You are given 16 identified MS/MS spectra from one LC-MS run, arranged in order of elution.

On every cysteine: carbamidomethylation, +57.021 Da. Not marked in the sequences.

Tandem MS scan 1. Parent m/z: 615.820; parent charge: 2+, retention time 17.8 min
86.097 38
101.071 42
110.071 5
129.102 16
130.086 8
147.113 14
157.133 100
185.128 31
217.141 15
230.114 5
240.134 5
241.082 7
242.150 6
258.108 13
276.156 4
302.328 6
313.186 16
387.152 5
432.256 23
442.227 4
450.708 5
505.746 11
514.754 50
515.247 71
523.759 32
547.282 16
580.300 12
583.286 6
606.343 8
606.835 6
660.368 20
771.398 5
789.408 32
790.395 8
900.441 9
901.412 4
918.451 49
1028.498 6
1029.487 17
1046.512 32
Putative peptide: AIQEEIDREK
Probability correct: 0.99
Runners-up: none in contention
Annotated peaks:
- imm. L/I, 86.097
- imm. Q, 101.071
- y1-H2O+, 129.102
- y1-NH3+, 130.086
- y1+, 147.113
- a2+, 157.133
- b2+, 185.128
- internal-QE-CO, 230.114
- internal-IQ, 242.150
- internal-QE, 258.108
- y2+, 276.156
- b3+, 313.186
- internal-QEE, 387.152
- y3+, 432.256
- b4+, 442.227
- y8-H2O++, 514.754
- y8-NH3++, 515.247
- y8++, 523.759
- y4+, 547.282
- y9++, 580.300
- y5+, 660.368
- y6-H2O+, 771.398
- y6+, 789.408
- y7-H2O+, 900.441
- y7+, 918.451
- y8-H2O+, 1028.498
- y8-NH3+, 1029.487
- y8+, 1046.512

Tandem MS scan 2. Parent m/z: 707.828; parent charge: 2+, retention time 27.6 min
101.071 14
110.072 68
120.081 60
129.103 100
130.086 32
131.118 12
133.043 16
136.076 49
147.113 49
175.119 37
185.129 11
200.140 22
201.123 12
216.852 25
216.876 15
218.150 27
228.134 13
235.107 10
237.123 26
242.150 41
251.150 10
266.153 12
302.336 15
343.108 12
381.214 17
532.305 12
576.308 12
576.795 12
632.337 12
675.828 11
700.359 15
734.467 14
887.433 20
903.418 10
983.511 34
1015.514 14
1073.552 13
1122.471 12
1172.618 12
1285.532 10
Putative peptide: M(ox)DHKFDLMYAK
Probability correct: 0.99
Runners-up: none in contention
Annotated peaks:
- imm. H, 110.072
- imm. F, 120.081
- y1-H2O+, 129.103
- y1-NH3+, 130.086
- imm. Y, 136.076
- y1+, 147.113
- y2-H2O+, 200.140
- y2-NH3+, 201.123
- y2+, 218.150
- internal-YA, 235.107
- y3+, 381.214
- y9++, 576.795
- prec-CH4SO++, 675.828
- y7+, 887.433

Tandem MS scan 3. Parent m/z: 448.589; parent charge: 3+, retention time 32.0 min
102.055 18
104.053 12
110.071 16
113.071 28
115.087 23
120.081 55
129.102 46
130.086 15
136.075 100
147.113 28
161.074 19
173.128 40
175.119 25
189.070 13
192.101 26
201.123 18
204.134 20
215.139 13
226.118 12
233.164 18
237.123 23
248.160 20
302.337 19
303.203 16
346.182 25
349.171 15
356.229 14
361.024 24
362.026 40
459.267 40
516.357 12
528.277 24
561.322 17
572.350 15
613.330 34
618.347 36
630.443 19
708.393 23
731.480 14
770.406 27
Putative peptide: AANKDLIEQLTK
Probability correct: 0.90
Runners-up: none in contention
Annotated peaks:
- imm. E, 102.055
- a2+, 115.087
- y1-H2O+, 129.102
- y1-NH3+, 130.086
- y1+, 147.113
- y2+, 248.160
- b6+, 613.330
- y5+, 618.347
- b7-H2O+, 708.393
Looks chimeric with: LREEIEILNGR, 3+, precursor 447.92. Ions: y1+ 175.119, y3+ 346.182, y4+ 459.267, b4+ 528.277, y5+ 572.350, b6+ 770.406

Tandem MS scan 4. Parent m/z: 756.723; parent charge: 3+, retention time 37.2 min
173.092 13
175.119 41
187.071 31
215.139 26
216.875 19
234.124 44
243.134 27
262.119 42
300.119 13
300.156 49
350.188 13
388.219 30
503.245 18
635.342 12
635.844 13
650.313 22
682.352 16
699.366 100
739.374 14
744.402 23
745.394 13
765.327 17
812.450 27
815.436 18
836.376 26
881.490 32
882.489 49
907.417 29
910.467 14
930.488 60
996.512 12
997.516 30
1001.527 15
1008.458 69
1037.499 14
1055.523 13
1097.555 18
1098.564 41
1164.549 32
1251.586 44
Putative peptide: EGLM(ox)TTVHAVTATQLPVDGPSK
Probability correct: 0.90
Runners-up: none in contention
Annotated peaks:
- b2+, 187.071
- b3+, 300.156
- y7++, 350.188
- y4+, 388.219
- y5+, 503.245
- y7+, 699.366
- y8+, 812.450
- b10-H2O+, 1037.499
- b10+, 1055.523

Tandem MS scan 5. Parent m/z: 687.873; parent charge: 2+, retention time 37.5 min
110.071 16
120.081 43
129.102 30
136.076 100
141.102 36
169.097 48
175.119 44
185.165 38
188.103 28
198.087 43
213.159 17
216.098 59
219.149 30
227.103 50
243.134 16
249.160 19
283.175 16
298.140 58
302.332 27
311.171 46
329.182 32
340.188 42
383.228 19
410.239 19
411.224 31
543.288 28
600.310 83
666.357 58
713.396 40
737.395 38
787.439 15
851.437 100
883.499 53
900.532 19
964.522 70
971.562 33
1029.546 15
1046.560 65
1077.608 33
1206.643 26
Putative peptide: NTIYGLLGPNGAGK
Probability correct: 0.90
Runners-up: APELLNAGGTLYR, probability 0.05
Annotated peaks for the leading candidate:
- y1-H2O+, 129.102
- imm. Y, 136.076
- a2+, 188.103
- b2-H2O+, 198.087
- b2+, 216.098
- b3-H2O+, 311.171
- b3+, 329.182
- y6+, 543.288
- y7+, 600.310
- y8+, 713.396
- y10+, 883.499
- y11+, 1046.560

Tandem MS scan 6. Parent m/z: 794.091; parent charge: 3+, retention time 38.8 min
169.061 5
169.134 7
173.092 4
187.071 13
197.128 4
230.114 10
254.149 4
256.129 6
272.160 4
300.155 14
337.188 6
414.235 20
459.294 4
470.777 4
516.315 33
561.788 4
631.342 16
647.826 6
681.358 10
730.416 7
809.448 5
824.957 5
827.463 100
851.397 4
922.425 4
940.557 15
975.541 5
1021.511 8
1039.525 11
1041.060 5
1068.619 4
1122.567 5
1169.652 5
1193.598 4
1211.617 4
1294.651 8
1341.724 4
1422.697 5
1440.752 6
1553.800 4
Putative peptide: EGLMTTVHAVTATQLPVDGPSKK
Probability correct: 0.99
Runners-up: none in contention
Annotated peaks:
- b2-H2O+, 169.061
- internal-PV-CO, 169.134
- internal-TA, 173.092
- b2+, 187.071
- internal-PV, 197.128
- internal-TQ, 230.114
- a3+, 272.160
- b3+, 300.155
- y8++, 414.235
- y4+, 459.294
- y9++, 470.777
- y5+, 516.315
- b11-H2O++, 561.788
- y6+, 631.342
- b13-H2O++, 647.826
- y7+, 730.416
- y8-H2O+, 809.448
- y16++, 824.957
- y8+, 827.463
- y9+, 940.557
- y19++, 975.541
- b10-H2O+, 1021.511
- b10+, 1039.525
- y20++, 1041.060
- y10+, 1068.619
- b11-H2O+, 1122.567
- y11+, 1169.652
- b12-H2O+, 1193.598
- b12+, 1211.617
- b13-H2O+, 1294.651
- y13+, 1341.724
- b14-H2O+, 1422.697
- b15+, 1553.800

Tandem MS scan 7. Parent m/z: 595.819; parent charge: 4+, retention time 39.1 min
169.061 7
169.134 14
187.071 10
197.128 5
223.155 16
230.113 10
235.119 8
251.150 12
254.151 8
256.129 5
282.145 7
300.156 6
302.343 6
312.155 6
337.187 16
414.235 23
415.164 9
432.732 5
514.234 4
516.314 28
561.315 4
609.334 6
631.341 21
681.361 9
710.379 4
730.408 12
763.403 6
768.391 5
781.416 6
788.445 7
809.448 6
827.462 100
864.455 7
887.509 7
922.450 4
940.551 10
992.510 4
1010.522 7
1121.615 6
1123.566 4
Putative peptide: EGLMTTVHAVTATQLPVDGPSKK
Probability correct: 0.90
Runners-up: none in contention
Annotated peaks:
- b2-H2O+, 169.061
- internal-PV-CO, 169.134
- b2+, 187.071
- internal-PV, 197.128
- internal-TQ, 230.113
- b3-H2O+, 282.145
- b3+, 300.156
- internal-PVD, 312.155
- y8++, 414.235
- b5-H2O+, 514.234
- y5+, 516.314
- y6+, 631.341
- y7+, 730.408
- b15-H2O++, 768.391
- y8-H2O+, 809.448
- y8+, 827.462
- b9-H2O+, 922.450
- y9+, 940.551

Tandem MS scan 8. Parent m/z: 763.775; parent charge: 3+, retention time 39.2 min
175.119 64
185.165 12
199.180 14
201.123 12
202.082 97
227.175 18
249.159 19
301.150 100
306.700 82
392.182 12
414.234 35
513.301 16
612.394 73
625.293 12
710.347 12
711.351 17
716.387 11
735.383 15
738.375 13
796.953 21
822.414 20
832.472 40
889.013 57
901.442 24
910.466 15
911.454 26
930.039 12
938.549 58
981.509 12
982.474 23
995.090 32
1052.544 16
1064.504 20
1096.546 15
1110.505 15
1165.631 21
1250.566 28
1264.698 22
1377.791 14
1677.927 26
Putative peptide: SNVIVLAATNRPNVIDPALRR
Probability correct: 0.90
Runners-up: none in contention
Annotated peaks:
- y1+, 175.119
- b2+, 202.082
- b3+, 301.150
- y5++, 306.700
- b4+, 414.234
- b5+, 513.301
- y5+, 612.394
- y14++, 796.953
- y15++, 832.472
- y16++, 889.013
- y17-NH3++, 930.039
- y17++, 938.549
- y18++, 995.090
- b16+, 1677.927

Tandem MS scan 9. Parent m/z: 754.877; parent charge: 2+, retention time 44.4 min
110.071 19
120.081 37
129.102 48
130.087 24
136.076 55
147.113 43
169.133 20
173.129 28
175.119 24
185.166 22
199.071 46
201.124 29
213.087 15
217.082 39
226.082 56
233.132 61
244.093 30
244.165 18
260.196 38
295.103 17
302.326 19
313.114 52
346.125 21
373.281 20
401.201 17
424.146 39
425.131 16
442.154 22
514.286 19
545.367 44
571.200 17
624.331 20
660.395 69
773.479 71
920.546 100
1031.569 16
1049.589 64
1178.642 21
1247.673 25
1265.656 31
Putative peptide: ENSEEFLDTALLK
Probability correct: 0.99
Runners-up: none in contention
Annotated peaks:
- imm. F, 120.081
- y1-H2O+, 129.102
- y1-NH3+, 130.087
- y1+, 147.113
- internal-SE-H2O, 199.071
- internal-SE, 217.082
- b2-H2O+, 226.082
- b2+, 244.093
- y2+, 260.196
- b3-H2O+, 313.114
- internal-SEE, 346.125
- y3+, 373.281
- internal-LDTA, 401.201
- b4-H2O+, 442.154
- y5+, 545.367
- b5-H2O+, 571.200
- y11-H2O++, 624.331
- y6+, 660.395
- y7+, 773.479
- y8+, 920.546
- y9+, 1049.589
- y10+, 1178.642
- y11+, 1265.656

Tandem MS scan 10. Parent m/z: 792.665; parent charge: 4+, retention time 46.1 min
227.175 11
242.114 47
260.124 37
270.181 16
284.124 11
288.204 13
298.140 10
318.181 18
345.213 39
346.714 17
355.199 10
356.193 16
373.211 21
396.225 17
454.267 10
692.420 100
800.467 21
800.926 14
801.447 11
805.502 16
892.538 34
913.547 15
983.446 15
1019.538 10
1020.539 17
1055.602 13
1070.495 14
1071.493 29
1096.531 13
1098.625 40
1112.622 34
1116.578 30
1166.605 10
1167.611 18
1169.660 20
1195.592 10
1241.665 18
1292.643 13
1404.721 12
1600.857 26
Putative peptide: TTGIVIDTGDGVTHTVPVYEGYSLPHAVLR
Probability correct: 0.90
Runners-up: none in contention
Annotated peaks:
- b3-H2O+, 242.114
- b3+, 260.124
- internal-GIV, 270.181
- y2+, 288.204
- a4+, 345.213
- y6++, 346.714
- b4-H2O+, 355.199
- b4+, 373.211
- b5-H2O+, 454.267
- y6+, 692.420
- y14++, 800.926
- y7+, 805.502
- y8+, 892.538
- y9+, 1055.602
- y10+, 1112.622
- y11+, 1241.665
- y12+, 1404.721
- y14+, 1600.857

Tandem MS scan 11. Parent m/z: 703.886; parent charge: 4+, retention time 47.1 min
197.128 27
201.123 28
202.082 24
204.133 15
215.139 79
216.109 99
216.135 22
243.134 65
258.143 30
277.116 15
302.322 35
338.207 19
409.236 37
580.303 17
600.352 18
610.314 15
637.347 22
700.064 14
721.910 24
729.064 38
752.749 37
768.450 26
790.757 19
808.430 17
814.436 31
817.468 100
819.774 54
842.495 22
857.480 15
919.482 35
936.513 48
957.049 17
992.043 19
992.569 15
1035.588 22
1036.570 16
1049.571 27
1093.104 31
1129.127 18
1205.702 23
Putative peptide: ELISNASDALDKLHFTSLTRPSVLGK
Probability correct: 0.90
Runners-up: none in contention
Annotated peaks:
- y2+, 204.133
- a2+, 215.139
- b2+, 243.134
- b3-H2O+, 338.207
- y16+++, 600.352
- b6-H2O+, 610.314
- y19+++, 700.064
- y13++, 721.910
- y20+++, 729.064
- y21+++, 752.749
- y22+++, 790.757
- y23+++, 819.774
- y15++, 842.495
- y24+++, 857.480
- y19++, 1049.571
- y20++, 1093.104

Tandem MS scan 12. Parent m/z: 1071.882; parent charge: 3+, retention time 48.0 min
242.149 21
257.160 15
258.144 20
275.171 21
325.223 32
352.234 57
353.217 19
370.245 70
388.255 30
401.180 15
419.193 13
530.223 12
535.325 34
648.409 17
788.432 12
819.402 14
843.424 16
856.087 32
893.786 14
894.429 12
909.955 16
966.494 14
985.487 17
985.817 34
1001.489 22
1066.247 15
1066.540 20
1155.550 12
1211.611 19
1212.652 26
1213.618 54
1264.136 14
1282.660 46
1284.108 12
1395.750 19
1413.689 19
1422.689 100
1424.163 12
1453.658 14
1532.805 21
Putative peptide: KIQPGYTPVIDCHTAHIACQFQLFLQK
Probability correct: 0.90
Runners-up: none in contention
Annotated peaks:
- internal-IQ, 242.149
- y2-H2O+, 257.160
- y2-NH3+, 258.144
- y2+, 275.171
- b3-H2O+, 352.234
- b3-NH3+, 353.217
- b3+, 370.245
- y3+, 388.255
- internal-PGYT, 419.193
- y4+, 535.325
- y5+, 648.409
- b7+, 788.432
- b16++, 909.955
- b17++, 966.494
- y16++, 1001.489
- y9+, 1211.611
- b11+, 1212.652
- y20++, 1213.618
- y21++, 1264.136
- y10+, 1282.660
- y11+, 1395.750
- b24++, 1413.689
- y24++, 1422.689
- y12+, 1532.805

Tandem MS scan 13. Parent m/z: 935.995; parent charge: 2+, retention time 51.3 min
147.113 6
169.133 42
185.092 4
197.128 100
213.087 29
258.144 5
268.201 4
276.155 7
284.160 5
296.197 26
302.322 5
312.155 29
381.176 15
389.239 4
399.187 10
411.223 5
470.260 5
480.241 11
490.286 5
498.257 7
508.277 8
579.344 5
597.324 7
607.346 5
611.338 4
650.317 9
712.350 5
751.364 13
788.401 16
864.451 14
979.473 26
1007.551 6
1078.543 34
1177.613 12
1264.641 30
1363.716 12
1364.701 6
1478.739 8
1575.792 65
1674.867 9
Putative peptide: VPVPDVSVVDLTCTLEK
Probability correct: 0.99
Runners-up: none in contention
Annotated peaks:
- y1+, 147.113
- a2+, 169.133
- internal-PD-CO, 185.092
- b2+, 197.128
- internal-PD, 213.087
- y2-H2O+, 258.144
- a3+, 268.201
- y2+, 276.155
- b3+, 296.197
- internal-VPD, 312.155
- y3+, 389.239
- internal-PDVS, 399.187
- internal-VPDV, 411.223
- y4+, 490.286
- internal-PDVSV, 498.257
- b5+, 508.277
- internal-PDVSVV, 597.324
- b6+, 607.346
- y5+, 650.317
- y6+, 751.364
- y14++, 788.401
- y7+, 864.451
- y8+, 979.473
- y9+, 1078.543
- y10+, 1177.613
- y11+, 1264.641
- y12+, 1363.716
- y13+, 1478.739
- y14+, 1575.792
- y15+, 1674.867

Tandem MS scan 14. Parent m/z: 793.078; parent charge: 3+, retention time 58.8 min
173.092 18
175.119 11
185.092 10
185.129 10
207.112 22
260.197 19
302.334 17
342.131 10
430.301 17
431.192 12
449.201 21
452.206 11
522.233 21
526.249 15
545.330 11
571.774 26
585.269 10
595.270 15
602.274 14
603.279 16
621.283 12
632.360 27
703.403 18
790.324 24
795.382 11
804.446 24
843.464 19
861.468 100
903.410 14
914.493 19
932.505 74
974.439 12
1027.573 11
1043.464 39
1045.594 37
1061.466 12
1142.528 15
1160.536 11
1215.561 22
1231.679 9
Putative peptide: TAPSYTPEDLASVIAGTASDAVIK
Probability correct: 0.99
Runners-up: none in contention
Annotated peaks:
- b2+, 173.092
- internal-PS, 185.092
- internal-LA, 185.129
- y2+, 260.197
- internal-PED, 342.131
- y4+, 430.301
- internal-PSYT, 449.201
- internal-PEDLA, 526.249
- y5+, 545.330
- b6-H2O+, 603.279
- b6+, 621.283
- y6+, 632.360
- y7+, 703.403
- y8+, 804.446
- y9-H2O+, 843.464
- y9+, 861.468
- y10-H2O+, 914.493
- y10+, 932.505
- y11-H2O+, 1027.573
- y11+, 1045.594
- b12-H2O+, 1215.561
- y13+, 1231.679

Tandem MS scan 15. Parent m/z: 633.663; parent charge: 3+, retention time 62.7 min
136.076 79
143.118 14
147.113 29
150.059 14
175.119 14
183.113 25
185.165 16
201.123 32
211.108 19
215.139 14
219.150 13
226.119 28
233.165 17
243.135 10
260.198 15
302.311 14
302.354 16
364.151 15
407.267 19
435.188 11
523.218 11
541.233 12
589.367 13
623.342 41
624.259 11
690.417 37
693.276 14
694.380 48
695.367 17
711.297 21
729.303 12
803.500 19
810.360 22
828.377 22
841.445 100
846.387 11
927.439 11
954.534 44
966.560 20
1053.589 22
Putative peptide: EVGDGTTSVVIFASEFLK
Probability correct: 0.90
Runners-up: none in contention
Annotated peaks:
- y1+, 147.113
- a2+, 201.123
- b2-H2O+, 211.108
- y2+, 260.198
- internal-SEF, 364.151
- y3+, 407.267
- internal-FASE, 435.188
- y5+, 623.342
- y6+, 694.380
- b8-H2O+, 729.303
- b9-H2O+, 828.377
- y7+, 841.445
- b9+, 846.387
- b10-H2O+, 927.439
- y8+, 954.534

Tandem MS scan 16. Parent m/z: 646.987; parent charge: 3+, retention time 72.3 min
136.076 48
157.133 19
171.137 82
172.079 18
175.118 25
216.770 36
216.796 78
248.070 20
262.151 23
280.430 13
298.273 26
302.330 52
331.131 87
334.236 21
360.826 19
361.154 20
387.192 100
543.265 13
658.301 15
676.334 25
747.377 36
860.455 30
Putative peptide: SCLMISNTTAIAEVWSR
Probability correct: 0.90
Runners-up: none in contention
Annotated peaks:
- y1+, 175.118
- b2+, 248.070
- y2+, 262.151
- b3+, 361.154
- y5+, 676.334
- y6+, 747.377
- y7+, 860.455

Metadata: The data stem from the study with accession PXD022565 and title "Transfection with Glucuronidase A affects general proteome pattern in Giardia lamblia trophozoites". Source species: Giardia duodenalis assemblage B. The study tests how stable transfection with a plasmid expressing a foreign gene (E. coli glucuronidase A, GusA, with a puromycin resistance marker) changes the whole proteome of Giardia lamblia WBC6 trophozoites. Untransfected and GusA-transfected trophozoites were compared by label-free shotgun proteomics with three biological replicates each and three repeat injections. Recorded for this sample: strain: WBC6; material: trophozoites; genotype: wild type (untransfected); medium: modified TYI-S-33. Proteins were subjected to digestion with trypsin. How were the spectra acquired? On Q Exactive HF, using HCD.